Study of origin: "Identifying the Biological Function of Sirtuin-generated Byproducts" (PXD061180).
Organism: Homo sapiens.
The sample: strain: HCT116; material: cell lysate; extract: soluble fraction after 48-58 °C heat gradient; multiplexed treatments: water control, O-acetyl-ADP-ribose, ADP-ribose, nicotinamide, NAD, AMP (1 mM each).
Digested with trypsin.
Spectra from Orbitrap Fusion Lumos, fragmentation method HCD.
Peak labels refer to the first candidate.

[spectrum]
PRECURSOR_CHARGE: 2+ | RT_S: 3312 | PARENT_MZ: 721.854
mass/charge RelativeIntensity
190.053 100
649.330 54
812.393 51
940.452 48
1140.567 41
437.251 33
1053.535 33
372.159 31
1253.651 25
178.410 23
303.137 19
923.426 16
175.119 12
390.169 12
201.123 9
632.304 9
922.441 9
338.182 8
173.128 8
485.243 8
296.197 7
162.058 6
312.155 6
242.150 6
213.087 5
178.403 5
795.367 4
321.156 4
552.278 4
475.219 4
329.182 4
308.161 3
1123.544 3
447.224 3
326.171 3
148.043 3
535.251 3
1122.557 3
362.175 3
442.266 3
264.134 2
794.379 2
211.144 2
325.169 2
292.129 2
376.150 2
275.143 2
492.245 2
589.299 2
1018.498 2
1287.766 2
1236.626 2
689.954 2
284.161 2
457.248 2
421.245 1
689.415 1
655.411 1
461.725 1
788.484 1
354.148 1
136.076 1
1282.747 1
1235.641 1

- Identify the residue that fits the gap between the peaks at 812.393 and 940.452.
  The gap amounts to 128.059; the matching residue is glutamine (Q) at residue mass 128.059.

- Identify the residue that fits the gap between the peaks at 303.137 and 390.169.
  The residue matching the gap of 87.032 is serine (S), residue mass 87.032.

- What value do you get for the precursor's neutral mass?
  A neutral mass of 1441.693 Da follows from (m/z − 1.00728) × 2.

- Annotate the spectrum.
  y1 +R (175.119); y2 +Y (338.182); y3 +V (437.251); y4 +D (552.278); y5 +P (649.330); y5^2 (325.169); y6 +Y (812.393); y7 +Q (940.452); y8 +L (1053.535); y9 +S (1140.567); y10 +L (1253.651); b1 +[Acetyl]-M[Oxidation] (190.053); b2 +L (303.137); b3 +S (390.169); b6 +LQY (794.379); y2-NH3 (321.156); y4-NH3 (535.251); y5-NH3 (632.304); y6-NH3 (795.367); y7-H2O (922.441); y7-NH3 (923.426); y7-H2O^2 (461.725); y9-H2O (1122.557); y9-NH3 (1123.544); y10-H2O (1235.641); y10-NH3 (1236.626); b3-CH4SO (326.171); b3-H2O (372.159); b4-H2O (485.243); a1 (162.058); a2 (275.143); a3 (362.175); int(LS-CO) (173.128); int(LS) (201.123); int(PD) (213.087); int(LQ) (242.150); int(QY-CO) (264.134); int(QY) (292.129); int(PDV) (312.155); int(SLQ) (329.182); int(YPD) (376.150); int(LSLQ) (442.266); int(YPDV) (475.219); int(SLQY) (492.245); immonium Y (136.076)

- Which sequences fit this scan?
  [Acetyl]-M[Oxidation]LSLQYPDVYR, probability 99%

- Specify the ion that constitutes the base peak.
  m/z 190.053 is due to b1, that is, the first residue (M), charge 1+.

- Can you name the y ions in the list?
  y1, y2, y3, y4, y5, y6, y7, y8, y9 and y10.

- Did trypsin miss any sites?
  Zero missed sites.

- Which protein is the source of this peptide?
  Prolyl endopeptidase (PREP, P48147), residues 1 to 11.